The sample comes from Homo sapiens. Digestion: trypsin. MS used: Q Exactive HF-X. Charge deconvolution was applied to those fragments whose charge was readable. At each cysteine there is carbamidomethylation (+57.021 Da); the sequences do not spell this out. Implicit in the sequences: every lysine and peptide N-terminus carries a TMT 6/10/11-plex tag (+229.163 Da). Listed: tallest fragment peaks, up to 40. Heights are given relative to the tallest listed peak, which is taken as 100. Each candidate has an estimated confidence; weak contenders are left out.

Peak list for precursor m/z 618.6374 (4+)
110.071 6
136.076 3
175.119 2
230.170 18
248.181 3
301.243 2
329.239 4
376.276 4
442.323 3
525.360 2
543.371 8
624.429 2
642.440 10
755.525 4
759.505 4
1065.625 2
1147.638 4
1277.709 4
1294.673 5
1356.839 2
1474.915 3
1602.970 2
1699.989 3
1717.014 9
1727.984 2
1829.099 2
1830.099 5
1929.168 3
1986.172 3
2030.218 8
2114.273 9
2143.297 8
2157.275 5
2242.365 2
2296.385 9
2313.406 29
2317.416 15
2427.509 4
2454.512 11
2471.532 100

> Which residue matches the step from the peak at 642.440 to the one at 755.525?
Gap 113.085: leucine or isoleucine (L/I), residue mass 113.084.

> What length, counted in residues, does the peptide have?
It has 15 residues.

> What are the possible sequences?
VLTVINQTQKENLRK (99%)

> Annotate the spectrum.
2471.532 prec | 230.170 tag ion | 642.440 b4 | 1717.014 y10 | 2143.297 y14 | 2030.218 y13 | 543.371 b3 | 1830.099 y11 | 759.505 y4 | 376.276 y1 | 329.239 b1 | 755.525 b5 | 442.323 b2 | 1474.915 y8 | 1699.989 y10-NH3 | 1929.168 y12 | 624.429 b4-H2O | 525.360 b3-H2O | 1602.970 y9 | 301.243 a1 | 1356.839 y7-NH3

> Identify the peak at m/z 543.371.
That peak, m/z 543.371, is b3: the first 3 residues (VLT), charge 1+.

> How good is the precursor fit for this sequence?
The computed m/z is 618.6374; the error is therefore 0.0 ppm.